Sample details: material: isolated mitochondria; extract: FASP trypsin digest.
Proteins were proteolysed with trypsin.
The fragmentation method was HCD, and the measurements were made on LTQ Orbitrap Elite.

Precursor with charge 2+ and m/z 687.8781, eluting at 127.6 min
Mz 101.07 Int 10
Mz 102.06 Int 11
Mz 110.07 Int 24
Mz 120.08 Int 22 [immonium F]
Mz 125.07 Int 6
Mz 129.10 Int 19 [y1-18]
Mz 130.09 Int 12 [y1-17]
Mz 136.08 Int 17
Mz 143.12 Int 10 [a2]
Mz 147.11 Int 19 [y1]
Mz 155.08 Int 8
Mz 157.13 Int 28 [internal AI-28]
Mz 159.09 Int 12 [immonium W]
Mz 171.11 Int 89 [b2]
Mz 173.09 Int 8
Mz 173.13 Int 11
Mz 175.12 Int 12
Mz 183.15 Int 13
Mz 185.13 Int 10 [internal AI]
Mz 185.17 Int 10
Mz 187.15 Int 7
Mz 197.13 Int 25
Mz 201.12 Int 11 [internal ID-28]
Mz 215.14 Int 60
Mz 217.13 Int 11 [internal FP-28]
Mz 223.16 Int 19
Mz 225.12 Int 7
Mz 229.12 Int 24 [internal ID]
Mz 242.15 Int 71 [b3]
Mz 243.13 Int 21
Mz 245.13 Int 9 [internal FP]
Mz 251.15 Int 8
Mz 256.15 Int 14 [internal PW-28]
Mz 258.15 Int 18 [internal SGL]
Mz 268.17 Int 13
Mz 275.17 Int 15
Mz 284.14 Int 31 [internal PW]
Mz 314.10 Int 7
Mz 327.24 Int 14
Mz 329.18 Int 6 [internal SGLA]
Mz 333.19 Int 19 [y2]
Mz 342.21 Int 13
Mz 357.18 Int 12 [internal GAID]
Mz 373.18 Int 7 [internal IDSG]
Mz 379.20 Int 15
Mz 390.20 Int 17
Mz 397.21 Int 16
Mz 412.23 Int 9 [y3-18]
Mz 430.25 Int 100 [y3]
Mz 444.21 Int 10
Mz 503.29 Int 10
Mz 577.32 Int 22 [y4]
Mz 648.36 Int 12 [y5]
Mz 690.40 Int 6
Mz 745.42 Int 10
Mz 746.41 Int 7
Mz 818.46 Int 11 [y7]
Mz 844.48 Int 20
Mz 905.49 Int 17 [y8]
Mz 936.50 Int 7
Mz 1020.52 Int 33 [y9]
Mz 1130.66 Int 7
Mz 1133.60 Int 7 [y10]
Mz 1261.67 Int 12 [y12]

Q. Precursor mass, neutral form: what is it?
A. 1373.742 Da, the result of (m/z minus 1.00728) times 2.

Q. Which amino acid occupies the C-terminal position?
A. K, lysine.

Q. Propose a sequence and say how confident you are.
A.
* IGAIDSGLAFPWK, 0.99
Probable co-eluting peptide: ELATIVEIIDQK, 2+, precursor 686.39. Ions: 243.13 = b2, 275.17 = y2, 390.20 = y3, 503.29 = y4, 745.42 = y6, 844.48 = y7